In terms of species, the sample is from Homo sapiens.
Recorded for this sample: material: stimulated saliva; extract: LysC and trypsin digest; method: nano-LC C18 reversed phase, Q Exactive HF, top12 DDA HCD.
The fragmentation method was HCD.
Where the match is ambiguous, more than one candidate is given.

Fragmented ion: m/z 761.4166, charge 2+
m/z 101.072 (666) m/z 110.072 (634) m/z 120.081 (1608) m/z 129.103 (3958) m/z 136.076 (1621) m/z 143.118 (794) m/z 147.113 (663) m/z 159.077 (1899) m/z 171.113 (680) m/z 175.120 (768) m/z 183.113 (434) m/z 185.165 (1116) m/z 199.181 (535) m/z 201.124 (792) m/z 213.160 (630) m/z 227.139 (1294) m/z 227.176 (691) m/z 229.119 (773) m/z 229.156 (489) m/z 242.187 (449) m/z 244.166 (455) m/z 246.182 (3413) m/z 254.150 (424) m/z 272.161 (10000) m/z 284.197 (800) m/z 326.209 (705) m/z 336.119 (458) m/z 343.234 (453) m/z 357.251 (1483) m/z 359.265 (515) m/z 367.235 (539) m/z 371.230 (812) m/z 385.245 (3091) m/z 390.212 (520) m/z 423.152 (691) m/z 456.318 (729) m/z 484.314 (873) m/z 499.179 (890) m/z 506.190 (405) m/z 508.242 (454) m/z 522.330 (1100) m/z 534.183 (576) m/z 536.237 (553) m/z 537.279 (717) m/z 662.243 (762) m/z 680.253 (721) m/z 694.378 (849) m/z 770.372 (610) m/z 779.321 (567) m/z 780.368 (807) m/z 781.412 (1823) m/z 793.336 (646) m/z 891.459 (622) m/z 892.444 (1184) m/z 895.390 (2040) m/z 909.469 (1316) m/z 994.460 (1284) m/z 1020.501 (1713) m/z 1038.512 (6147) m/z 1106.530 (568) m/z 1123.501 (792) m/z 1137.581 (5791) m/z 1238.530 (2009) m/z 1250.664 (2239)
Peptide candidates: {"TGLLVEQSGDYIKV": 0.99}
Modifications: none
Calculated monoisotopic mass: 1520.8086 Da
Share of listed intensity explained: 69%
Bond coverage: 10 of 13
Measured neutral mass: 1520.819 Da
Order not fixed by the main ion series: T1-G2, G9-D10, K13-V14
Peak labels:
101.072	imm(Q)
136.076	imm(Y)
143.118	int. GL-28
159.077	b2
171.113	int. GL
185.165	int. LV-28
199.181	int. LL-28
201.124	int. VE-28
213.160	int. LV
227.176	int. LL
229.119	int. VE
229.156	y2-17
242.187	int. IK
244.166	a3
246.182	y2
254.150	b3-18
272.161	b3
284.197	int. GLL
336.119	int. GDY
357.251	a4
359.265	y3
367.235	b4-18
385.245	b4
423.152	int. SGDY
456.318	a5
484.314	b5
522.330	y4
694.378	y6
781.412	y7
891.459	y8-18
892.444	y8-17
909.469	y8
1020.501	y9-18
1038.512	y9
1137.581	y10
1250.664	y11